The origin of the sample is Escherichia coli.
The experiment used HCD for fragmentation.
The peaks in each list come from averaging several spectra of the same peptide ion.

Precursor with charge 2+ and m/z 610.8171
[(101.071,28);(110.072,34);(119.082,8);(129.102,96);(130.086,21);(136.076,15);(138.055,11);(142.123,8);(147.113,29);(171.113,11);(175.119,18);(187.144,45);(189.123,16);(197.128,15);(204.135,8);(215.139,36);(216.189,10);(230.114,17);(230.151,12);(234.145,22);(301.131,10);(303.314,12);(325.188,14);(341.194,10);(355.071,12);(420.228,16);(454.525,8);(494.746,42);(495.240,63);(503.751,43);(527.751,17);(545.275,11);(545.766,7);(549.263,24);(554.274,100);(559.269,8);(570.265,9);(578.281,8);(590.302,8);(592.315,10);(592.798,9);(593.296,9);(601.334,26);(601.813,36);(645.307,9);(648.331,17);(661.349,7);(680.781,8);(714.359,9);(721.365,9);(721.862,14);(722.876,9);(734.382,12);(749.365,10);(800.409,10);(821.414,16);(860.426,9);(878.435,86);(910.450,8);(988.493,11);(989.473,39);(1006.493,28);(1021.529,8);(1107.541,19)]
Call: ITQGSGKEWSK
Confidence: confident, 99%
Molecular formula: C53H85N15O18; Calculated mass: 1219.6197 Da; Intensity explained: 65%; Backbone bonds with an ion: 8 of 10; Order not fixed by the main ion series: G6-K7, E8-W9
Assigned peaks: y1 (147.113), y2 (234.145), y4 (549.263), y6 (734.382), y7 (821.414), y8 (878.435), y9 (1006.493), y9++ (503.751), y10 (1107.541), y10++ (554.274), b2 (215.139), y1-H2O (129.102), y1-NH3 (130.086), y8-H2O (860.426), y9-NH3 (989.473), y9-H2O++ (494.746), y9-NH3++ (495.240), y10-H2O++ (545.275), y10-NH3++ (545.766), b2-H2O (197.128), b3-H2O (325.188), a2 (187.144), precursor-H2O++ (601.813), int(TQ) (230.114), imm. Q (101.071)